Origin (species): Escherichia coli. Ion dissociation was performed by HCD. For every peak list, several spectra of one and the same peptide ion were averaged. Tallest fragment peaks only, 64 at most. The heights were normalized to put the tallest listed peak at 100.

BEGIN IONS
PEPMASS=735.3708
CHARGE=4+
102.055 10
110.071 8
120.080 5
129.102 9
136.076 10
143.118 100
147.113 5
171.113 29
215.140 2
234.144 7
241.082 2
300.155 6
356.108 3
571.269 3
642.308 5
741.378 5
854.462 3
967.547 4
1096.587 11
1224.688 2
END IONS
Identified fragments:
143.118  a2+
171.113  b2+
1096.587  y10+
136.076  imm Y
102.055  imm E
129.102  y1-H2O+
110.071  imm H
234.144  y2+
300.155  b3+
147.113  y1+
741.378  y7+
642.308  y6+
120.080  imm F
967.547  y9+
854.462  y8+
571.269  y5+
1224.688  y11+
Proposed peptide: GLEEDAEGLRAFAAM(ox)HKELIVASSYSK [strong, 90%]
Mods: oxidation on M15
Formula: C128H204N34O43S
Calculated monoisotopic mass: 2937.4542 Da
From protein: Aspartate aminotransferase (aspC, P00509)